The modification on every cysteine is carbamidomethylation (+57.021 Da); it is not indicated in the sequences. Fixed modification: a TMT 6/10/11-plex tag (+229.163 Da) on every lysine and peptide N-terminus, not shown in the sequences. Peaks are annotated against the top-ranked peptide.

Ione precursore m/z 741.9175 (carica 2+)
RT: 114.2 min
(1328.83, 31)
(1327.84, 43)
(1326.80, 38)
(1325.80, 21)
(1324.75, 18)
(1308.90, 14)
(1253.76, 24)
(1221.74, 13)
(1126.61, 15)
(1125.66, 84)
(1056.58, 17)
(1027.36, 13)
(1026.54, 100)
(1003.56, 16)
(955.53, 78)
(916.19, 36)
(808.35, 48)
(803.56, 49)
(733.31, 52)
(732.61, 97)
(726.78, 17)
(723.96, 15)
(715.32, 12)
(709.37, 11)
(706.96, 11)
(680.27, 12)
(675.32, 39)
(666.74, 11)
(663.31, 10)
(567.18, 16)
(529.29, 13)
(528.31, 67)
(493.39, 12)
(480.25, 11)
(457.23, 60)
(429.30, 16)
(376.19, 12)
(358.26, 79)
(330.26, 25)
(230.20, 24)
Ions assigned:
330.26,a1
358.26,b1
376.19,y7²⁺
429.30,a2
457.23,b2
480.25,y4
528.31,b3
529.29,b3 13C
567.18,y5
663.31,y6-NH3
675.32,b4
680.27,y6
715.32,b5-NH3
733.31,precursor-H2O²⁺
803.56,b6
808.35,y8
955.53,y9
1003.56,b8
1026.54,y10
1027.36,y10 13C
1056.58,b9-H2O
1125.66,y11
1126.61,y11 13C
1221.74,b10
1308.90,b11
Assignment: QVAFGALSAFSR [0.99]
Modifications: only the fixed ones; Formula: C65[13C]4H108N17[15N]O18; Theoretical neutral mass: 1481.8194 Da; Mass error: +0.7 ppm; Share of listed intensity explained: 68%; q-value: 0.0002; Protein match: dynamin GTPase (PAPYR_3413, A0ABQ8UNK2); Organism: Paratrimastix pyriformis; Order taken from the database: A9-F10

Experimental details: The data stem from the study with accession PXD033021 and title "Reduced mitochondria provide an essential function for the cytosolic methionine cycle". Source organism: Paratrimastix pyriformis. Recorded for this sample: material: cells; tmt channels: differential centrifugation subcellular fractions (LOPIT). Protein cleavage by trypsin. Fragmentation by CID; spectra measured on Orbitrap Fusion. MS2 resolution: low (0.5 m/z tolerance).